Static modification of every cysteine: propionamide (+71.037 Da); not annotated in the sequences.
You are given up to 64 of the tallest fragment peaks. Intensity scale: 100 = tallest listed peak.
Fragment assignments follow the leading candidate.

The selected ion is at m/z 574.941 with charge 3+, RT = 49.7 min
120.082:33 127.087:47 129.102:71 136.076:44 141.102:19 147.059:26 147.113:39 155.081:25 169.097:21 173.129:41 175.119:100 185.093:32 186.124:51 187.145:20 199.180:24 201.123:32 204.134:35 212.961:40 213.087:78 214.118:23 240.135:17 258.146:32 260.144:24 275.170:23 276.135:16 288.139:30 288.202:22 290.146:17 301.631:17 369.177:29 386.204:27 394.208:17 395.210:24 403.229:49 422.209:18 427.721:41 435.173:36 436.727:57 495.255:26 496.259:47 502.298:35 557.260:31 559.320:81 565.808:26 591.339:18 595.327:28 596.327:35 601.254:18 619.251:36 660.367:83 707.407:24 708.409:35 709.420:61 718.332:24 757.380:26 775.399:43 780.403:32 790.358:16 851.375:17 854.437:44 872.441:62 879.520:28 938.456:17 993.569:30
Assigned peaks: 175.119 y1 +R, 290.146 y2 +D, 403.229 y3 +I, 502.298 y4 +V, 559.320 y5 +G, 660.367 y6 +T, 775.399 y7 +D, 872.441 y8 +P, 436.727 y8++, 288.139 b2 +CI, 435.173 b3 +M(ox), 386.204 y3-NH3, 757.380 y7-H2O, 854.437 y8-H2O, 427.721 y8-H2O++, 147.059 a1, 260.144 a2, 240.135 internal TGV-H2O, 258.146 internal TGV
Proposed peptide: CIM(ox)TTVDPDTGVIDR
Est. probability: 99%
Elemental formula: C70H119N19O27S2; Theoretical neutral mass: 1721.7964 Da; Explained intensity: 37%; Cleavages seen: 10 of 14; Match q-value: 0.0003; Protein: Mitochondrial amidoxime reducing component 2 (MTARC2, Q1LZH1)

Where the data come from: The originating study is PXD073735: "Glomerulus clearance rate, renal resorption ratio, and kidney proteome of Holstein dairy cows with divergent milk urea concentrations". Species sampled: Bos taurus. Digestion enzyme: trypsin. Measurements were performed with Q Exactive HF as the instrument.